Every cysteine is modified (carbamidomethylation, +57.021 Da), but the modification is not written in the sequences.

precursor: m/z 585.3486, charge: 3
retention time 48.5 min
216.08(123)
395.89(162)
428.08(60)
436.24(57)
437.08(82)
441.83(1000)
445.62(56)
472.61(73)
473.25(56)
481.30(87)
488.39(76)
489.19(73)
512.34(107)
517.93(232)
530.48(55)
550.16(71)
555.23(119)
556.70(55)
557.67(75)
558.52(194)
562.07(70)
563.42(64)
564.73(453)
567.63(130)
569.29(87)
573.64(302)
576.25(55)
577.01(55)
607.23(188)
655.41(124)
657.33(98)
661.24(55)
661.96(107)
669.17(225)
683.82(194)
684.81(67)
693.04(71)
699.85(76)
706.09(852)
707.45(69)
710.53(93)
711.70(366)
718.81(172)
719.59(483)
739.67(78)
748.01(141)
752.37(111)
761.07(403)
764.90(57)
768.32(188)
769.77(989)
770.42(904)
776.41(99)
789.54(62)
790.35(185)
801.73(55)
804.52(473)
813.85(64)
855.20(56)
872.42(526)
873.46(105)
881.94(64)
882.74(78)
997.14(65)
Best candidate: SKTAKLQDFKSFLLK
ID confidence: firm
Monoisotopic mass: 1753.0138 Da; Precursor error: +5.8 ppm; Share of listed intensity explained: 37%; From protein: Serine hydroxymethyltransferase, mitochondrial (SHMT2, P34897); Location: 460-474; Organism: Homo sapiens; Neutral mass: 1753.024 Da
What each peak is: 441.83 = y7²⁺, 769.77 = y13²⁺, 872.42 = b8, 719.59 = y12²⁺, 804.52 = b14²⁺, 683.82 = y11²⁺, 607.23 = y5, 748.01 = b13²⁺, 216.08 = b2, 873.46 = b8 iso1, 710.53 = y12-H2O²⁺, 437.08 = b8²⁺, 563.42 = y9²⁺

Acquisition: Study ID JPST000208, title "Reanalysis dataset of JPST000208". The sample derives from Homo sapiens. Recorded for this sample: material: cultured cells; health: colorectal cancer; mixed cell lines: SW480 (non-metastatic) and SW620 (metastatic). The protein sample was treated with trypsin for digestion. The measurements were made on LTQ Orbitrap Velos. Fragment m/z values are accurate only to about 0.5.